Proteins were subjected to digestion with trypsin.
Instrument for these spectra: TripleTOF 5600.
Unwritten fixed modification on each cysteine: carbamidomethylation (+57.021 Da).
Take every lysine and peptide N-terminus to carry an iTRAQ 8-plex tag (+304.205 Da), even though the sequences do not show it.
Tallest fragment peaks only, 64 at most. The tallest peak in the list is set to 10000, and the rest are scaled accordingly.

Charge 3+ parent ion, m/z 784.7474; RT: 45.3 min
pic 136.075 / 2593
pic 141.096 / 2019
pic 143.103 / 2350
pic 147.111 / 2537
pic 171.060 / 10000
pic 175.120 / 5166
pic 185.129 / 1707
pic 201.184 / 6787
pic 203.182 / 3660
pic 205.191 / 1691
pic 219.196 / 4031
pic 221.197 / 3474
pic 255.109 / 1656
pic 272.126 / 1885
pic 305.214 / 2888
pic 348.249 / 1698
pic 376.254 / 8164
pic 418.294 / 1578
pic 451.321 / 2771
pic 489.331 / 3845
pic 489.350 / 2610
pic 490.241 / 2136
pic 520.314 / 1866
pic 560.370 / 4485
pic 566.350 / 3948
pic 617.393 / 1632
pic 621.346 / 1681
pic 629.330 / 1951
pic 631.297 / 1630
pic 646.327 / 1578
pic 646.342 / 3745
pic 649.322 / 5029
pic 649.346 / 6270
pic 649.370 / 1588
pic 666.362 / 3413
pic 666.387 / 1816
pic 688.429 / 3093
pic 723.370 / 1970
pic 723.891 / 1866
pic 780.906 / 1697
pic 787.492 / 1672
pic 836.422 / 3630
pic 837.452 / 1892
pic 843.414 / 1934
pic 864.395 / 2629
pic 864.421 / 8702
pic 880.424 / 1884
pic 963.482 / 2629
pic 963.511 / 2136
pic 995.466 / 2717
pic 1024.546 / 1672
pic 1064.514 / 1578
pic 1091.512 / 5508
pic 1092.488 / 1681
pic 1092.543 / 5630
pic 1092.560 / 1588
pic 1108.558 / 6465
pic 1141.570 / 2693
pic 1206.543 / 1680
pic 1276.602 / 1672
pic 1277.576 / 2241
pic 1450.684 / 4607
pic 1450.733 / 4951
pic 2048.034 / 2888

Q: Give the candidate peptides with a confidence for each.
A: ALAQVDGVADFTVDRWER
Reliability: almost certain

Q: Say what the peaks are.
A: 175.120 y1; 272.126 internal VDG; 305.214 intact tag; 348.249 a1; 376.254 b1; 489.331 b2; 490.241 y3; 560.370 b3; 646.342 y4; 688.429 b4; 787.492 b5; 843.414 y6-NH3; 1091.512 y8-NH3; 1108.558 y8; 1206.543 y9-NH3; 1276.602 y10-H2O; 1277.576 y10-NH3; 1450.684 y12

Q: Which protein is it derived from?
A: Oxygen-dependent coproporphyrinogen-III oxidase, mitochondrial (Cpox, P36552), residues 155 to 172.

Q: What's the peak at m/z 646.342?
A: m/z: 646.342 | Ion: y4 | Description: the last 4 residues (RWER), charge 1+